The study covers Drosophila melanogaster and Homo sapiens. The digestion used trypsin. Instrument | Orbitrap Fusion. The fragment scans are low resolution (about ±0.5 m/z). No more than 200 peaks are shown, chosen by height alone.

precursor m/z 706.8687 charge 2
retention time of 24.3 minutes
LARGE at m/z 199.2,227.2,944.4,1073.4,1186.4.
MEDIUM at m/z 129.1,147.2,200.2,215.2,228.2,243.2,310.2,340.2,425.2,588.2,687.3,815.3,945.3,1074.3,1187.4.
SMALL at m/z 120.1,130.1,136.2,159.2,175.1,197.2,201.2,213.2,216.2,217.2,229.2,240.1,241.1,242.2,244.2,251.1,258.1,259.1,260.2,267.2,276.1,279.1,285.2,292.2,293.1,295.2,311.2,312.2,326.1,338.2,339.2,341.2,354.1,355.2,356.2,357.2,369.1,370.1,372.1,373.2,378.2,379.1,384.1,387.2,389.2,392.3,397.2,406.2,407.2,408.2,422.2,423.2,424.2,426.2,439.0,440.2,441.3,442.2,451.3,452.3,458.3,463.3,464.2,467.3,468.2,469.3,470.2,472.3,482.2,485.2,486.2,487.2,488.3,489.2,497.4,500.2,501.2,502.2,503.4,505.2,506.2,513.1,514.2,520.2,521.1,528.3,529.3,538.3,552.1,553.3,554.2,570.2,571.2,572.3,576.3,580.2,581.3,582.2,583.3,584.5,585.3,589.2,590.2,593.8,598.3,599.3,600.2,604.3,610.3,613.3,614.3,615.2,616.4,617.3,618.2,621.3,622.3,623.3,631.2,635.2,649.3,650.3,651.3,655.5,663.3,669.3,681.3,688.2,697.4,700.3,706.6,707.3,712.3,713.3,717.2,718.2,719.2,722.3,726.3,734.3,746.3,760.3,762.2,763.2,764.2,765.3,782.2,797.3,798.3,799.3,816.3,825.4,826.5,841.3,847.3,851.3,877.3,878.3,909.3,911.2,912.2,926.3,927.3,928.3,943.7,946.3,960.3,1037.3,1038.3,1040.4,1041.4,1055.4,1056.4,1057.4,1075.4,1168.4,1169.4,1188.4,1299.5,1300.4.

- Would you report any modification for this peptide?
  No, none to report.

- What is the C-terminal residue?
  Lysine (K)

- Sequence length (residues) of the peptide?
  The peptide is 11 residues long.

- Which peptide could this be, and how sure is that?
  LLLEEQVYDYK (confidence 0.99)

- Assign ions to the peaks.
  129.1 [y1-18], 147.2 [y1], 199.2 [a2], 227.2 [b2], 292.2 [y2-18], 310.2 [y2], 340.2 [b3], 407.2 [y3-18], 425.2 [y3], 426.2 [y3 isotope], 441.3 [a4], 469.3 [b4], 470.2 [b4 isotope], 571.2 [y4-17], 572.3 [y4-17 isotope], 588.2 [y4], 589.2 [y4 isotope], 598.3 [b5], 650.3 [y10^2+], 687.3 [y5], 688.2 [y5 isotope], 726.3 [b6], 797.3 [y6-18], 815.3 [y6], 816.3 [y6 isotope], 825.4 [b7], 826.5 [b7 isotope], 926.3 [y7-18], 944.4 [y7], 945.3 [y7 isotope], 1055.4 [y8-18], 1073.4 [y8], 1074.3 [y8 isotope], 1186.4 [y9], 1187.4 [y9 isotope]

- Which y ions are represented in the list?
  y1, y2, y3, y4, y5, y6, y7, y8, y9 and y10.

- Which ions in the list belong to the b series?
  b2, b3, b4, b5, b6 and b7.

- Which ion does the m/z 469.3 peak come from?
  What appears at m/z 469.3 is b4, namely the first 4 residues (LLLE), charge 1+.

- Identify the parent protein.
  GM14169p (Mad1, Q95S25, Drosophila melanogaster), residues 304 to 314.